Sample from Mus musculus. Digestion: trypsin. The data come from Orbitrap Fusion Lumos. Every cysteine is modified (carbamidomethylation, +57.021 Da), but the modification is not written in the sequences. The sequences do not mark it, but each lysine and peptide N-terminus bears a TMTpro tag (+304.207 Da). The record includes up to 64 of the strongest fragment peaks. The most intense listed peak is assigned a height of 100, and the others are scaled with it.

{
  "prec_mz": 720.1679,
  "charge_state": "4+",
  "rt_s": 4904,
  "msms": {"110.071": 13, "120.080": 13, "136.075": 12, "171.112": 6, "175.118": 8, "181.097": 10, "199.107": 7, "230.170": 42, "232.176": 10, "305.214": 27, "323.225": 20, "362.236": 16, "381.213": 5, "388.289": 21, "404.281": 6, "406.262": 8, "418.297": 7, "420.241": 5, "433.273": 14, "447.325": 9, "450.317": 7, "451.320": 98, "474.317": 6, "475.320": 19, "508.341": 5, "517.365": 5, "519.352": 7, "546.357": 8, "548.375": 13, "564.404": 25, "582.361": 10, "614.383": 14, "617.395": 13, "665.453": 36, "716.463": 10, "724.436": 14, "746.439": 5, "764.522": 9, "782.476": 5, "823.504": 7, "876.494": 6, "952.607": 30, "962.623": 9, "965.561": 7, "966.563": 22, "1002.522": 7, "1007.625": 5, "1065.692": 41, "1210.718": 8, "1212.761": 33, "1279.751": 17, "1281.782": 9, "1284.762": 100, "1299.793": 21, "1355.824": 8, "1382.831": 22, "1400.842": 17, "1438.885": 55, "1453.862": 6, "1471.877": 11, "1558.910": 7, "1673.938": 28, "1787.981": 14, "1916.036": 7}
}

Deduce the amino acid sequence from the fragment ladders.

Precursor m/z 720.1679 at 4+ works out to 2876.642 Da neutral mass.

The y-ion series, read from the C-terminus, with a start of 19.018 (water plus a proton):
y1 451.320: +432.302 = K(+304.21)
y2 564.404: +113.084 = L/I
y3 665.453: +101.049 = T
y4 764.522: +99.069 = V
y6 962.623: +198.101 = possibly P + T (order not shown)
How far from the last y ion to MH+? 1915.03 = a gap, left open

Beginning at a proton (1.007), read the b ions from the N-terminus:
b? 952.607: +951.600 = a gap, left open
b? 1065.692: +113.085 = L/I
b? 1212.761: +147.069 = F
b? 1299.793: +87.032 = S
b? 1400.842: +101.049 = T
b? 1471.877: +71.035 = A
b? 1558.910: +87.033 = S
b? 1673.938: +115.028 = D
b? 1787.981: +114.043 = N
b? 1916.036: +128.055 = Q

Combined: {951.600}LFSTASDNQ{198.101}VTLK. These steps give only the mass of each gap. Read L as L or I.

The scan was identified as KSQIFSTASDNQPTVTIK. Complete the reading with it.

(tmtpro)-K(tmtpro)SQ weighs 951.600, for the gap of 951.600.
PT weighs 198.100, for the gap of 198.101.
Whole peptide: calculated 2876.643 Da, measured 2876.642.

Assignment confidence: confident
Marked peaks: 120.080: imm. F, 171.112: internal-PT-CO, 181.097: internal-PT-H2O, 199.107: internal-PT, 305.214: whole tag, 451.320: y1, 564.404: y2, 665.453: y3, 764.522: y4, 952.607: b3, 962.623: y6, 1065.692: b4, 1212.761: b5, 1281.782: b6-H2O, 1299.793: b6, 1382.831: b7-H2O, 1400.842: b7, 1453.862: b8-H2O, 1471.877: b8, 1558.910: b9, 1673.938: b10, 1787.981: b11, 1916.036: b12